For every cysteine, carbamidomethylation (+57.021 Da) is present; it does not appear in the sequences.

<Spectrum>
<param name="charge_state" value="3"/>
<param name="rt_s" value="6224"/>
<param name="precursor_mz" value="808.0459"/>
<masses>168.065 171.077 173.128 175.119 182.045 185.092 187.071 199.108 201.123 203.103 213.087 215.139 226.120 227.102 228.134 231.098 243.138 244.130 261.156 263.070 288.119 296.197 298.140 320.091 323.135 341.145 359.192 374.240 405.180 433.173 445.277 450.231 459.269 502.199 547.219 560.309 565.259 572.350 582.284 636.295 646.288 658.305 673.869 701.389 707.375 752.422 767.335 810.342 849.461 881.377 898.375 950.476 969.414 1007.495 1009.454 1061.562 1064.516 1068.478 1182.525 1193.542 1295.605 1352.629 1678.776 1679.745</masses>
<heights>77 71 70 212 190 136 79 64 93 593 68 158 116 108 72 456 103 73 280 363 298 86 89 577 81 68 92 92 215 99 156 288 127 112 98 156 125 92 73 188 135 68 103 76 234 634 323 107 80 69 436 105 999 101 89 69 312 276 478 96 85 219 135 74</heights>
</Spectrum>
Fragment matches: {"261.156": "y2 +NK", "374.240": "y3 +I", "445.277": "y4 +A", "560.309": "y5 +D", "707.375": "y6 +F", "950.476": "y8 +GW", "1007.495": "y9 +G", "1064.516": "y10 +G", "1678.776": "y16", "231.098": "b2 +TE", "288.119": "b3 +G", "244.130": "y2-NH3", "213.087": "b2-H2O", "203.103": "a2", "298.140": "int PEA"}
Putative peptide: TEGVDNKPEASTEGGGWFDAINK
Reliability: very strong, 99%
Other contenders: n/a
PTMs: none
Calculated mass: 2421.1084 Da
Share of listed intensity explained: 27%
Bonds covered: 11 of 22
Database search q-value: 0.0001
Source protein: Autophagy-related protein 18 (atg-18, O16466)
Taxon: Caenorhabditis elegans

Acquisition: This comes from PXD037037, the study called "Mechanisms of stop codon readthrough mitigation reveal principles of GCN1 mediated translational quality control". Species in the dataset: Caenorhabditis elegans and Homo sapiens. Proteolytic enzyme: trypsin. Instrument = Q Exactive HF; fragmentation = HCD.